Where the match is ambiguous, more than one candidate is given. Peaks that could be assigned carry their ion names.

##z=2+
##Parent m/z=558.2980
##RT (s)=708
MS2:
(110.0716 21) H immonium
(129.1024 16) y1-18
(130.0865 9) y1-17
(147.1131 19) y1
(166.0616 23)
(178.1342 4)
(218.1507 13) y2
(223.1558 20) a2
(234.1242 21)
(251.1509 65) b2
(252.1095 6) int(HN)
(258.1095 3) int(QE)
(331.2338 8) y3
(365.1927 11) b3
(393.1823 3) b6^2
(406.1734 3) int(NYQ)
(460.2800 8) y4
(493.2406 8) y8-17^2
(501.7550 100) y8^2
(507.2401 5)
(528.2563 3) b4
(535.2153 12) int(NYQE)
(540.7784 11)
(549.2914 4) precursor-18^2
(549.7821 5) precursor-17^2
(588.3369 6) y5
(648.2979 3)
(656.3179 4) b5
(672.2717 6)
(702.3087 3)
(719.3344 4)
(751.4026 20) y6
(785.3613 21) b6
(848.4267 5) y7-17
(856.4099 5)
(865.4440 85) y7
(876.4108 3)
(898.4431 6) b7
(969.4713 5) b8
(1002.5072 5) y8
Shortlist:
* LHNYQELAK - 99%
Elemental formula: C50H78N14O15
Mass error: +3.9 ppm
Cleavages seen: 8 of 8
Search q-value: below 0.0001

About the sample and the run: Organisms in this study: Nitratidesulfovibrio vulgaris str. Hildenborough and Methanococcus maripaludis S2. Enzyme used for proteolysis: trypsin. Acquired on Orbitrap Exploris 480 with HCD.